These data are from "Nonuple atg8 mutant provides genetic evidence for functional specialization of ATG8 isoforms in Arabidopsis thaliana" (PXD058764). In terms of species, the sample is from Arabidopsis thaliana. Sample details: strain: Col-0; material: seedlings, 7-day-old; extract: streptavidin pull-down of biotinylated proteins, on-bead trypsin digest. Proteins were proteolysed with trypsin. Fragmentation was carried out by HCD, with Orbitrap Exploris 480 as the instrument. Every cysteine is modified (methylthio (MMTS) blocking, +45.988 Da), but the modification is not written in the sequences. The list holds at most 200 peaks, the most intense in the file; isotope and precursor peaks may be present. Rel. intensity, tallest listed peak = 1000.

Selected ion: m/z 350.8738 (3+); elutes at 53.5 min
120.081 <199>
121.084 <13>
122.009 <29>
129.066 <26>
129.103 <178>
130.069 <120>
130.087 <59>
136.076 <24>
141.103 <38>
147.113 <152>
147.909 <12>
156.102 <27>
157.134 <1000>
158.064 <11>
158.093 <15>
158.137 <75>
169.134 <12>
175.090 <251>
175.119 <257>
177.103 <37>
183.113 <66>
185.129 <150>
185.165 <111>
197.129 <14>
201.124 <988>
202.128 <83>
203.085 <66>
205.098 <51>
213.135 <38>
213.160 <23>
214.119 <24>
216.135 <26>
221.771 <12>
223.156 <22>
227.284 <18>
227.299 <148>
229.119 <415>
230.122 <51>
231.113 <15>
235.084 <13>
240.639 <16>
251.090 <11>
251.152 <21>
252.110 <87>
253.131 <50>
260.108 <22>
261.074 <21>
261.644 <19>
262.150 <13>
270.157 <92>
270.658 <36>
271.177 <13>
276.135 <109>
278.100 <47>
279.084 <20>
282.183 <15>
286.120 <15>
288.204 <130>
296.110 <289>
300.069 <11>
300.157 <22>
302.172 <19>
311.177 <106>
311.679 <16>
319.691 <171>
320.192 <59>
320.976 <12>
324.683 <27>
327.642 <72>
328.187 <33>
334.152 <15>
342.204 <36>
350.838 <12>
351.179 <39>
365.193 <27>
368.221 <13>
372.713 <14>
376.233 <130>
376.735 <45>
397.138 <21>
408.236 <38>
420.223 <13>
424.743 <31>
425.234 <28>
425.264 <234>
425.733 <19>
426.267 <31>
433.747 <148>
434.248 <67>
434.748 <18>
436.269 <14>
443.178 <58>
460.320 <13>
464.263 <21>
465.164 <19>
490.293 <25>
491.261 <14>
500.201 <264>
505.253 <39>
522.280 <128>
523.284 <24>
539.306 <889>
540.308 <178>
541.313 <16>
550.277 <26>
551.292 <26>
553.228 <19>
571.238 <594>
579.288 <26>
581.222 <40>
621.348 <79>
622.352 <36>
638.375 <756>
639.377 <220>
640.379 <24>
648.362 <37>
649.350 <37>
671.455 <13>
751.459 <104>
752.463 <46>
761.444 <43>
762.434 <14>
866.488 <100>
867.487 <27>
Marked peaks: 157.134 a2, 638.375 y5, 175.119 y1, 639.377 y5+i, 319.691 y5²⁺, 185.129 b2, 433.747 y7²⁺, 288.204 y2, 376.233 y6²⁺, 311.177 y5-NH3²⁺, 751.459 y6, 866.488 y7, 621.348 y5-NH3, 158.137 a2+i, 434.248 y7²⁺+i, 320.192 y5²⁺+i, 752.463 y6+i, 376.735 y6²⁺+i, 351.179 internal-HNV, 342.204 internal-LDI, 622.352 y5-NH3+i, 424.743 y7-H2O²⁺, 425.234 y7-NH3²⁺, 867.487 y7+i, 365.193 internal-IHN, 490.293 y8²⁺, 640.379 y5+2i, 300.157 b3, 464.263 internal-IHNV, 425.733 y7-NH3²⁺+i, 434.748 y7²⁺+2i, 311.679 y5-NH3²⁺+i, 158.093 y1-NH3, 271.177 y2-NH3
Interpretation: ALDIHNVLR, 0.99
Mods: none
Elemental formula: C46H79N15O13
Mass error: +1.3 ppm
Neutral mass: 1049.600 Da
Order not shown by the fragments: H5-V7